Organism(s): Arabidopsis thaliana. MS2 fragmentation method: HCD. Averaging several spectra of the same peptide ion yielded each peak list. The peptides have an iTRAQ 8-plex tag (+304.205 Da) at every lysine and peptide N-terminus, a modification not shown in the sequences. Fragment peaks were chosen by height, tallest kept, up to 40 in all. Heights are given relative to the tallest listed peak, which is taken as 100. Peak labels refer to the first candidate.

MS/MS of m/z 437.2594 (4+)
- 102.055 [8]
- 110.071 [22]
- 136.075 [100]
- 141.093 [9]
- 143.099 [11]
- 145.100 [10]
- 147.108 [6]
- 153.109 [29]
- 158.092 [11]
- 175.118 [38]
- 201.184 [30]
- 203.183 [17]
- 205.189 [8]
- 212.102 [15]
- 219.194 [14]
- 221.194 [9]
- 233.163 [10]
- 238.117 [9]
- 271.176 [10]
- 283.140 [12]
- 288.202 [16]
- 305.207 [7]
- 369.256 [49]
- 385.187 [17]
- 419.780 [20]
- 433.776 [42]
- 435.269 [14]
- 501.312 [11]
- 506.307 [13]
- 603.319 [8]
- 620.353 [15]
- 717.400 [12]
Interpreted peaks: 102.055 imm E; 136.075 imm Y; 158.092 y1-NH3; 175.118 y1; 212.102 int. PN; 271.176 y2-NH3; 283.140 int. PNA; 288.202 y2; 305.207 whole tag; 369.256 b1++; 433.776 b2++; 435.269 y3; 506.307 y4; 603.319 y5-NH3; 620.353 y5; 717.400 y6
Top candidate: KEYPNAFIR
Confidence in the match: 0.99
Modifications: only the fixed ones
Chemical formula: C67[13C]14H128N20[15N]2O20
Species: Arabidopsis thaliana
Stretches of unproven order: none